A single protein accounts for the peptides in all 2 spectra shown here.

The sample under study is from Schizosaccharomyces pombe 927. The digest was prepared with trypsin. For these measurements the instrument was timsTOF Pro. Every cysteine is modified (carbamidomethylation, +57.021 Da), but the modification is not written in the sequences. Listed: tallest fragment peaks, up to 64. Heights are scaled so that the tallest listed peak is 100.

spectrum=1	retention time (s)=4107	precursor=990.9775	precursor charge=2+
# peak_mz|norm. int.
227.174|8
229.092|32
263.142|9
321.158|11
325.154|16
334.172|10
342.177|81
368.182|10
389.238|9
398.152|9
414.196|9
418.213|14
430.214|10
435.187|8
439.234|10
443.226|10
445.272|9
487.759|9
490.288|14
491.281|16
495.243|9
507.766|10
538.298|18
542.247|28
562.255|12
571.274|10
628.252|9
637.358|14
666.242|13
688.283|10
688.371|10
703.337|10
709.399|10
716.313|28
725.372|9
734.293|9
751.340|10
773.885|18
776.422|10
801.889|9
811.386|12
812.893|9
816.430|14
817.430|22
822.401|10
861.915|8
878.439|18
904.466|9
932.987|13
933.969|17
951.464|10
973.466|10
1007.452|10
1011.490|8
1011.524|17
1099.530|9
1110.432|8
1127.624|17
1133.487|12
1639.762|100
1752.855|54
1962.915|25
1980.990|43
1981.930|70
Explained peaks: 229.092 is b2+, 325.154 is b3-NH3+, 342.177 is b3+, 389.238 is y3+, 435.187 is internal SEAF, 439.234 is b4+, 490.288 is y4+, 538.298 is b5+, 542.247 is internal PVDTE, 637.358 is y5+, 811.386 is y15-H2O++, 933.969 is y17++, 1011.490 is y9+, 1639.762 is y15+, 1752.855 is y16+
Call: NNLPVDTESSSEAFTIEK
Confidence: 0.99
Runners-up: none close

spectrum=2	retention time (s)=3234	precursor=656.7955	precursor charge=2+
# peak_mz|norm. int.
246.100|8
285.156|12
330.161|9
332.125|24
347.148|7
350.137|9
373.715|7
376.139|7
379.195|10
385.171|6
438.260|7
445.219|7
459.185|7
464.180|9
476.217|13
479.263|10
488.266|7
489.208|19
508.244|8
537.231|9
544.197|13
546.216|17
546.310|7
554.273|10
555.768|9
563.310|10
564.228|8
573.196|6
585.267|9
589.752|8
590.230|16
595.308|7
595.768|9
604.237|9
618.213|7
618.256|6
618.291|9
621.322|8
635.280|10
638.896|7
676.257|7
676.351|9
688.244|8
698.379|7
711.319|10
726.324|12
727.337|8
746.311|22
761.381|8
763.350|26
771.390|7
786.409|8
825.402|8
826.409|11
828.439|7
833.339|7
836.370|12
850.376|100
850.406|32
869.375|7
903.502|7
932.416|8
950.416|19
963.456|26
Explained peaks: 332.125 is b3-H2O+, 350.137 is b3+, 459.185 is internal SQEN, 489.208 is y4-NH3+, 555.768 is y9++, 618.256 is y5-NH3+, 635.280 is y5+, 746.311 is y6-NH3+, 763.350 is y6+, 833.339 is y7-NH3+, 850.376 is y7+, 963.456 is y8+
Call: DSFLSQENMNK
Confidence: 0.99
Runners-up: none close

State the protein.
Uncharacterized zinc transporter P8A3.03 (SPAP8A3.03, Q9UT11).

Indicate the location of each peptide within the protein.
DSFLSQENMNK (34-44), NNLPVDTESSSEAFTIEK (95-112).

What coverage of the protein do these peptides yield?
In residues: 29 of 453, or 6%.